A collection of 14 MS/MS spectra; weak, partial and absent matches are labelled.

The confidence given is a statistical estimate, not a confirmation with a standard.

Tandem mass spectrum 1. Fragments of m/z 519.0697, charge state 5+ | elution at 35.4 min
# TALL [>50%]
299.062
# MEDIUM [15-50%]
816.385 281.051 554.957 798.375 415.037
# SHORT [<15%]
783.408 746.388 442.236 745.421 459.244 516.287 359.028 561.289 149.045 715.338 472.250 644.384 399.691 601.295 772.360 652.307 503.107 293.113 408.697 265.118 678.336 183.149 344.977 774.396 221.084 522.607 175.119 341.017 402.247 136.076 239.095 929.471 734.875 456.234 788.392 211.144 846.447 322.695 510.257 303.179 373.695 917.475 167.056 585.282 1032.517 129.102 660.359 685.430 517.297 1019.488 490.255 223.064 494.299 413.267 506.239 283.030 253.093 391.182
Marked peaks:
ion	m/z
b7	816.385
y15^3	554.957
b7-H2O	798.375
y14^2	783.408
y8^2	459.244
y4	516.287
b6	715.338
b4	472.250
y5	644.384
b7-H2O^2	399.691
b5	601.295
b7^2	408.697
y12^2	678.336
internal-IP-CO	183.149
y14-H2O^2	774.396
y14^3	522.607
y1	175.119
y3	402.247
b8	929.471
y13^2	734.875
b8-H2O^2	456.234
a7	788.392
internal-IP	211.144
y7	846.447
y5^2	322.695
y2	303.179
y8	917.475
y10^2	585.282
y9	1032.517
y13^3	490.255
internal-PPLSV	494.299
internal-HD	253.093
Assignment: SRLDENTIPPLSVHDASDKNVQR
Estimated confidence: 0.99
Alternative assignments: none
Share of listed intensity explained: 45%; Bonds covered: 17 of 22; Source protein: ATP-binding cassette sub-family C member 11 (ABCC11, Q96J66); Taxon: Homo sapiens; Neutral mass: 2590.312 Da

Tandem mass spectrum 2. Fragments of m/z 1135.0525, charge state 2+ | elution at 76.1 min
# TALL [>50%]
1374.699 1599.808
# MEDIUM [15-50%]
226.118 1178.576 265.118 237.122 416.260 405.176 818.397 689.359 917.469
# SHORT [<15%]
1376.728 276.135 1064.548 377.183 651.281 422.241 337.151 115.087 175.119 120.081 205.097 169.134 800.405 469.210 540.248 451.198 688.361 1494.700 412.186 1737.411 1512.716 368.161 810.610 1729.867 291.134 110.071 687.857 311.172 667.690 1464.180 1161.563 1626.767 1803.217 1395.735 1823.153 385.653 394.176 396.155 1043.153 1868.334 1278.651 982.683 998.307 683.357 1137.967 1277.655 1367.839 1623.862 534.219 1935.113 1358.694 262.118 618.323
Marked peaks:
ion	m/z
y12	1374.699
y14	1599.808
internal-PQ	226.118
y10	1178.576
b2	265.118
a2	237.122
y3	416.260
internal-FGAE	405.176
y7	818.397
y6	689.359
y8	917.469
internal-FGA	276.135
y9	1064.548
b6-H2O	651.281
internal-PQPV	422.241
y1	175.119
imm(F)	120.081
internal-FG	205.097
y14^2	800.405
b4	469.210
b5	540.248
b4-H2O	451.198
y12^2 M+1	688.361
b3	412.186
internal-YFG	368.161
y12^2	687.857
internal-PVN	311.172
y10-NH3	1161.563
b3-H2O	394.176
y11 M+1	1278.651
y11	1277.655
internal-NF	262.118
y5	618.323
Assignment: TYFGAEPQPVNFVEASDQIR at M+1
Estimated confidence: 0.90
Alternative assignments: none
Share of listed intensity explained: 74%; Bonds covered: 15 of 19; Source protein: Serpin B10 (SERPINB10, P48595); Taxon: Homo sapiens; Neutral mass: 2268.090 Da (M+1 peak)

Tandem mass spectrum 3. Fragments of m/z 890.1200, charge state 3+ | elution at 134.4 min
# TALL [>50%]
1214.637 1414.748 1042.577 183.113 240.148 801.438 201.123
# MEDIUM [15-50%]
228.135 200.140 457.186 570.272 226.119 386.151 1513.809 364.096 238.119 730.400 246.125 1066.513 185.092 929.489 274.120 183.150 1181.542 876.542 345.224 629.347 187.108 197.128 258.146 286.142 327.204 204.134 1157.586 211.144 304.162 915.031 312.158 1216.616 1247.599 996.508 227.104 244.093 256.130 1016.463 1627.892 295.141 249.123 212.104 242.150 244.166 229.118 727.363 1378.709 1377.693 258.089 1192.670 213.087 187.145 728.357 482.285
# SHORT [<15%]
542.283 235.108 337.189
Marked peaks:
ion	m/z
y11	1214.637
y13	1414.748
y9	1042.577
b2-H2O	183.113
y7	801.438
b2	201.123
internal-APC[Carbamidomethyl]Q	457.186
internal-PC[Carbamidomethyl]QAL	570.272
internal-PC[Carbamidomethyl]Q	386.151
y14	1513.809
internal-PSA-H2O	238.119
y6	730.400
y8	929.489
y3	345.224
y5	629.347
internal-SIG	258.146
internal-IGD	286.142
y10	1157.586
b3-H2O	312.158
internal-PSA	256.130
y4	482.285
Assignment: VTEPSAPC[Carbamidomethyl]QALVSIGDLQATFHGIR at M+1
Estimated confidence: 0.65
Alternative assignments: VTEPSAPC[Carbamidomethyl]Q[Deamidated]ALVSIGDLQATFHGIR [0.25]
Source protein: Serine/threonine-protein phosphatase 6 regulatory subunit 1 (PPP6R1, Q9UPN7); Taxon: Homo sapiens; Neutral mass: 2667.338 Da (M+1 peak)

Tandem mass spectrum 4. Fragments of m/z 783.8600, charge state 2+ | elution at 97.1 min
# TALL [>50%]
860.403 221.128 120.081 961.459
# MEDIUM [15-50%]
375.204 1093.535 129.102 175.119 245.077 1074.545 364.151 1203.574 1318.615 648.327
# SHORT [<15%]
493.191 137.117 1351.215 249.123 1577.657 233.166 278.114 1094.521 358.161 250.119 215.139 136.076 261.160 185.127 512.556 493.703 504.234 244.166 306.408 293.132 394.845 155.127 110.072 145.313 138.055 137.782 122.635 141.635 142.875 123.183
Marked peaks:
ion	m/z
y7	860.403
a2	221.128
imm(F)	120.081
y8	961.459
y1	175.119
internal-DQ[Deamidated]	245.077
y9	1074.545
b3	364.151
y10	1203.574
y11	1318.615
y5	648.327
b4	493.191
b2	249.123
internal-DQ[Deamidated]L	358.161
internal-LT	215.139
Assignment: TFDQ[Deamidated]LTPDESKER
Estimated confidence: 0.90
Alternative assignments: none
Share of listed intensity explained: 61%; Bonds covered: 7 of 12; Source protein: Reticulocalbin-1 (RCN1, Q15293); Taxon: Homo sapiens; Neutral mass: 1565.705 Da

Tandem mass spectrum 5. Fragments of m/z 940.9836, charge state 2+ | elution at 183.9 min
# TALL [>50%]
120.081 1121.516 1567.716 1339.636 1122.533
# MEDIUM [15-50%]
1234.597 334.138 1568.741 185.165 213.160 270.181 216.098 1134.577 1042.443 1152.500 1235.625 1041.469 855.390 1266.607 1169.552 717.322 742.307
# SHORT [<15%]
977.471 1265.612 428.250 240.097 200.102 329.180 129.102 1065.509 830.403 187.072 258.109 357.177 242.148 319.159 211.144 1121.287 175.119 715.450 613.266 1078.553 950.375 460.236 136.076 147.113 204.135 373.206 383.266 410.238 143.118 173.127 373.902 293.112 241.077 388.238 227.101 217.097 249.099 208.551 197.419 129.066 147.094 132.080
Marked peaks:
ion	m/z
y11	1339.636
a2	185.165
b2	213.160
y9-NH3	1152.500
y8	1041.469
y7	855.390
y6	742.307
b4	428.250
internal-TNL	329.180
y1-H2O	129.102
y3	319.159
y5	613.266
imm(Y)	136.076
y1	147.113
y2	204.135
b4-H2O	410.238
Assignment: IVTNLGLQWLEYMDGK at M+1
Estimated confidence: 0.90
Alternative assignments: none
Share of listed intensity explained: 24%; Bonds covered: 10 of 15; Source protein: Extracellular matrix organizing protein FRAS1 (FRAS1, Q86XX4); Taxon: Homo sapiens; Neutral mass: 1879.953 Da (M+1 peak)

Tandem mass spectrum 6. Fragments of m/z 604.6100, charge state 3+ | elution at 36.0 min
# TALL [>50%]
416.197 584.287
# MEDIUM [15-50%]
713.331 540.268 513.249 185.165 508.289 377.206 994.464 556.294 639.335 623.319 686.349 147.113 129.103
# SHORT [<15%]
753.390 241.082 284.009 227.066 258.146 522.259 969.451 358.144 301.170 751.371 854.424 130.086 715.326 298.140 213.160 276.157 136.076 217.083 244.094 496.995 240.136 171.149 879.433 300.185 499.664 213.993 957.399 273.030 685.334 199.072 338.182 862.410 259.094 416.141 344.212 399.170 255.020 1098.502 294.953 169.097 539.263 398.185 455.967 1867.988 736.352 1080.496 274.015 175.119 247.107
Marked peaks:
ion	m/z
y4	540.268
y3	377.206
y5	639.335
y1	147.113
y1-H2O	129.103
y6	753.390
y2-H2O	258.146
y4-H2O	522.259
y8	969.451
y7	854.424
y1-NH3	130.086
internal-PAE	298.140
y2	276.157
imm(Y)	136.076
b3-H2O	399.170
y9	1098.502
y6-NH3	736.352
y9-H2O	1080.496
Assignment: [Acetyl]-KMDPAEEDTNVYTEK
Estimated confidence: 0.90
Alternative assignments: none
Share of listed intensity explained: 28%; Bonds covered: 9 of 14; Source protein: Syndecan-2 (SDC2, P34741); Taxon: Homo sapiens; Neutral mass: 1810.808 Da

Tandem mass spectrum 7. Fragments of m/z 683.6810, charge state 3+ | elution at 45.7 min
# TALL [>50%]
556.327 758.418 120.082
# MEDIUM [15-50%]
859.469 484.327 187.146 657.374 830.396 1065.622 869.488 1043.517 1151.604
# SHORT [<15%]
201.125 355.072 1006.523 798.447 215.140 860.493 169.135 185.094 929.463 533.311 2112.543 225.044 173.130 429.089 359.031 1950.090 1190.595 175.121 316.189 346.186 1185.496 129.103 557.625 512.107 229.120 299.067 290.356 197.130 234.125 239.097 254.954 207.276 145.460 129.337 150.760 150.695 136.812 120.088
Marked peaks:
ion	m/z
y5	556.327
y7	758.418
imm(F)	120.082
y8	859.469
y6	657.374
b7	830.396
b9	1043.517
internal-TV	201.125
y9	1006.523
b8	929.463
internal-TV-CO	173.130
b10	1190.595
y1	175.121
y3	346.186
internal-VE	229.120
Assignment: KNEETVEVNFTTTPLGNR
Estimated confidence: 0.99
Alternative assignments: none
Share of listed intensity explained: 54%; Bonds covered: 9 of 17; Source protein: Interleukin-17 receptor B (IL17RB, Q9NRM6); Taxon: Homo sapiens; Neutral mass: 2048.021 Da

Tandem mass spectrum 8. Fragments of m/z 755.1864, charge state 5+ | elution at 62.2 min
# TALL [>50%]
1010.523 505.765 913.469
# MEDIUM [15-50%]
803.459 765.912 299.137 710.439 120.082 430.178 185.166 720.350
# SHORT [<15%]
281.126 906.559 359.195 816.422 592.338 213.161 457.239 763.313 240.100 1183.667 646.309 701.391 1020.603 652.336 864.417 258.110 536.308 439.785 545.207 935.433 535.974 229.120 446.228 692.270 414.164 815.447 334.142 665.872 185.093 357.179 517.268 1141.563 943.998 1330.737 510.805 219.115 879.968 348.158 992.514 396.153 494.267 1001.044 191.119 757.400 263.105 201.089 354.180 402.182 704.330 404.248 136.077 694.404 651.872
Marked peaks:
ion	m/z
y10	1010.523
y10^2	505.765
y9	913.469
b13^2	765.912
internal-PSN	299.137
b6	710.439
imm(F)	120.082
internal-PSNM	430.178
a2	185.166
y14^2	720.350
internal-PSN-H2O	281.126
b8	906.559
y3	359.195
y8	816.422
b10^2	592.338
b2	213.161
y9^2	457.239
internal-EQ-H2O	240.100
b10	1183.667
y6	646.309
b12^2	701.391
b9	1020.603
internal-EQ	258.110
internal-EV	229.120
y4	446.228
internal-DPSN	414.164
b14^2	815.447
internal-AFD	334.142
b11^2	665.872
internal-PS	185.093
internal-VEQ	357.179
y5	517.268
y11	1141.563
b16^2	943.998
b11	1330.737
b9^2	510.805
internal-FA	219.115
b15^2	879.968
internal-FAE	348.158
y10-H2O	992.514
internal-PPGIE	494.267
internal-FA-CO	191.119
b13-NH3^2	757.400
internal-FD	263.105
internal-AE	201.089
b7^2	404.248
imm(Y)	136.077
Assignment: LVLNRNPVNYFAEVEQIAFDPSNMPPGIEASPDK
Estimated confidence: 0.99
Alternative assignments: none
Share of listed intensity explained: 82%; Bonds covered: 21 of 33; Source protein: Catalase (CAT, P04040); Taxon: Homo sapiens; Neutral mass: 3770.896 Da

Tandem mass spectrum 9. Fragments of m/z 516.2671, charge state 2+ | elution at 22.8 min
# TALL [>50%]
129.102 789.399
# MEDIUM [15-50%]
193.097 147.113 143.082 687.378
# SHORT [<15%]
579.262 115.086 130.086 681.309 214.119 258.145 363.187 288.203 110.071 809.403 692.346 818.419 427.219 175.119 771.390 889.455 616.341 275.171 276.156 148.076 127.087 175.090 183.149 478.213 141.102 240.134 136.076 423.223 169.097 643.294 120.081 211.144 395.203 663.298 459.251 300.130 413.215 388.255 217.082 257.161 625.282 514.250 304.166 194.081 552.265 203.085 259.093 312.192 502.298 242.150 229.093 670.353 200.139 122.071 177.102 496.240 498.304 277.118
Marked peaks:
ion	m/z
y1-H2O	129.102
y7	789.399
y1	147.113
y5	579.262
y1-NH3	130.086
y2-H2O	258.145
y3	363.187
y6	692.346
internal-PLTD	427.219
y7-H2O	771.390
y2	276.156
y4	478.213
internal-PLTDSE	643.294
y7^2	395.203
y8^2	459.251
internal-PLTDS	514.250
internal-PLT	312.192
Assignment: [Carbamyl]-AKPLTDSEK
Estimated confidence: 0.90
Alternative assignments: none
Share of listed intensity explained: 49%; Bonds covered: 8 of 8; Source protein: Glycogen phosphorylase, brain form (PYGB, P11216); Taxon: Homo sapiens; Neutral mass: 1030.520 Da
Probable co-eluting peptide: AAAMANNLQK/2 at m/z 516.27, with b2 143.082, b3 214.119, y2 275.171, y3 388.255, y4 502.298, y5 616.341, y6 687.378, y7 818.419, y8 889.455

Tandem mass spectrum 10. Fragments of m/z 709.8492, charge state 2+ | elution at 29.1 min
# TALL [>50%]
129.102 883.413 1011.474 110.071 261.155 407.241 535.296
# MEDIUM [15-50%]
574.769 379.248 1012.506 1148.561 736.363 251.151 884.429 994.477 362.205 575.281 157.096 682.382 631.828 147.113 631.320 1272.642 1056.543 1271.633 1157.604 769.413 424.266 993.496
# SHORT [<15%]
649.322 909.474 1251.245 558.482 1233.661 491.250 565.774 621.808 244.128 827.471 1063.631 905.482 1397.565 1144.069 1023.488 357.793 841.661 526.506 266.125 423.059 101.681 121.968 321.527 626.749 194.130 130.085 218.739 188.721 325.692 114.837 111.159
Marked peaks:
ion	m/z
a2	129.102
y8	883.413
y9	1011.474
imm(H)	110.071
y2	261.155
b4	407.241
b5	535.296
y10^2	574.769
a4	379.248
internal-LH	251.151
y3	362.205
b2	157.096
y11^2 M+1	631.828
y1	147.113
y11^2	631.320
b7	769.413
y6	649.322
b9-H2O	909.474
y4	491.250
y10-H2O^2	565.774
y2-NH3	244.128
internal-HQ	266.125
y1-NH3	130.085
Assignment: GVLHQFSGTETNK at M+1
Estimated confidence: 0.90
Alternative assignments: none
Share of listed intensity explained: 58%; Bonds covered: 9 of 12; Source protein: Adenylate kinase 4, mitochondrial (AK4, P27144); Taxon: Homo sapiens; Neutral mass: 1417.684 Da (M+1 peak)

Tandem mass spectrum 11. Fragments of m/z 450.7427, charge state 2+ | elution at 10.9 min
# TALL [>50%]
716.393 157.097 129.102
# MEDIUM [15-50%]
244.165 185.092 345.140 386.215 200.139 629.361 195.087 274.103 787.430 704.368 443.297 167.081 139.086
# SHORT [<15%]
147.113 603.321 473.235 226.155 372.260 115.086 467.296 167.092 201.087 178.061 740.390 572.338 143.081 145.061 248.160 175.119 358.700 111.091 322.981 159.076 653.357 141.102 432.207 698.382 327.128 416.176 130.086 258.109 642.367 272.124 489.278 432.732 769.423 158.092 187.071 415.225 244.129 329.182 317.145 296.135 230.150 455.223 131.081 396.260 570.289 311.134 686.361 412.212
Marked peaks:
ion	m/z
y7	716.393
a2	157.097
y1-H2O	129.102
y2	244.165
b2	185.092
internal-ASGE	345.140
internal-AK	200.139
y6	629.361
internal-SGE	274.103
y8	787.430
y4	443.297
b2-H2O	167.081
y1	147.113
y2-H2O	226.155
y3	372.260
internal-EA	201.087
y5	572.338
internal-SG	145.061
y7^2	358.700
internal-AS	159.076
y7-H2O	698.382
y1-NH3	130.086
internal-GEA	258.109
b3	272.124
y8-H2O	769.423
internal-GE	187.071
a3	244.129
internal-EAK	329.182
internal-AS-CO	131.081
b4-H2O	311.134
Assignment: [Acetyl]-AASGEAKPK
Estimated confidence: 0.99
Alternative assignments: none
Share of listed intensity explained: 69%; Bonds covered: 8 of 8; Neutral mass: 899.471 Da

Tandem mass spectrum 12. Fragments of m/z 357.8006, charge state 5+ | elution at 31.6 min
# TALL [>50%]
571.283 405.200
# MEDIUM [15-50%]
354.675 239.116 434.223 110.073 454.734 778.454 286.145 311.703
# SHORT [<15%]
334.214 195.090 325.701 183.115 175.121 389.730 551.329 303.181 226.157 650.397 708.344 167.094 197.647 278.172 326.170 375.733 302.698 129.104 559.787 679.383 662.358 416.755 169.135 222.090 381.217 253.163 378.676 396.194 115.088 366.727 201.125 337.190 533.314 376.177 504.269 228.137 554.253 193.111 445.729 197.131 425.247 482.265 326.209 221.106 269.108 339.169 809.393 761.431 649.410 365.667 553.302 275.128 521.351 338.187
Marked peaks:
ion	m/z
y4	571.283
y6^2	405.200
y5^2	354.675
internal-TH	239.116
y3	434.223
imm(H)	110.073
y7^2	454.734
b7	778.454
y4^2	286.145
b6^2	325.701
internal-VT-H2O	183.115
y1	175.121
b7^2	389.730
b5	551.329
y2	303.181
b2	226.157
b6	650.397
y5	708.344
y9-NH3^2	559.787
internal-PV-CO	169.135
b7-NH3^2	381.217
y6-H2O^2	396.194
internal-VT	201.125
b5-H2O	533.314
internal-THH	376.177
y8^2	504.269
internal-VQ	228.137
y4-NH3	554.253
y7-H2O^2	445.729
internal-PV	197.131
internal-PVEV	425.247
internal-TH-H2O	221.106
internal-HM	269.108
y6	809.393
b7-NH3	761.431
internal-PVEVQ	553.302
internal-HH	275.128
internal-VTH	338.187
Assignment: PKPVEVQVVTHHMQR
Estimated confidence: 0.99
Alternative assignments: none
Share of listed intensity explained: 75%; Bonds covered: 11 of 14; Source protein: Actin-related protein 3B (ACTR3B, Q9P1U1); Taxon: Homo sapiens; Neutral mass: 1783.967 Da

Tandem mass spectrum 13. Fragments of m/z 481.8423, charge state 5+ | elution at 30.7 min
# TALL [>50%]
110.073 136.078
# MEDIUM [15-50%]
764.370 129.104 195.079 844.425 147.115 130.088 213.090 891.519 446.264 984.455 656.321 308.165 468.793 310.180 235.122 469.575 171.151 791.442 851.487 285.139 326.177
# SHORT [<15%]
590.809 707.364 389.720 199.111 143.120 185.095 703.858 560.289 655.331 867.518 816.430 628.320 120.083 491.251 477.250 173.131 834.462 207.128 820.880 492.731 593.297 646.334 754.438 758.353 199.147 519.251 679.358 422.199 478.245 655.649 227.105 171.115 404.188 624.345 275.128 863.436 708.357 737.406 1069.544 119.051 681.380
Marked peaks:
ion	m/z
imm(H)	110.073
imm(Y)	136.078
y1-H2O	129.104
b7-H2O	844.425
y1	147.115
y1-NH3	130.088
b2-H2O	213.090
y2	310.180
internal-PH	235.122
y12^3	469.575
internal-HF	285.139
b3-H2O	326.177
y10^2	590.809
b6-H2O	707.364
internal-PE-CO	199.111
y12^2	703.858
b5-H2O	560.289
y11^2	655.331
imm(F)	120.083
internal-PH-CO	207.128
internal-PHFH	519.251
internal-HFH	422.199
precursor-H2O^5	478.245
internal-PE	227.105
y5	624.345
internal-HH	275.128
Assignment: [Acetyl]-TSLPHFHHPETSRPDSNIYK
Estimated confidence: 0.90
Alternative assignments: none
Share of listed intensity explained: 54%; Bonds covered: 6 of 19; Source protein: Dematin (DMTN, Q08495); Taxon: Homo sapiens; Neutral mass: 2404.175 Da

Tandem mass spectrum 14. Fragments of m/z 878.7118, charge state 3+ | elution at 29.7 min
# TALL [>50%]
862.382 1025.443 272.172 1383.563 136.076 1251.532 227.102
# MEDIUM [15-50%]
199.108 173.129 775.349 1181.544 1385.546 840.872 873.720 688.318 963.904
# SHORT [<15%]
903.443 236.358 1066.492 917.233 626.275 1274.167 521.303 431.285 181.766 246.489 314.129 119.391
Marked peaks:
ion	m/z
y7	862.382
y8	1025.443
y2	272.172
b12	1383.563
imm(Y)	136.076
y10	1251.532
internal-PE	227.102
internal-PE-CO	199.108
a2	173.129
y6	775.349
b10	1181.544
y5	688.318
b8	903.443
b9	1066.492
y10^2	626.275
Assignment: SLLC[Carbamidomethyl]RDSAYDSDPEYSSC[Carbamidomethyl]QQPR
Estimated confidence: 0.90
Alternative assignments: none
Share of listed intensity explained: 78%; Bonds covered: 9 of 21; Source protein: Spermatogenesis-associated protein 6 (SPATA6, Q9NWH7); Taxon: Homo sapiens; Neutral mass: 2633.114 Da

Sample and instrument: In terms of species, the sample is from Homo sapiens. Protein digestion was performed with trypsin. Which fragmentation method? HCD.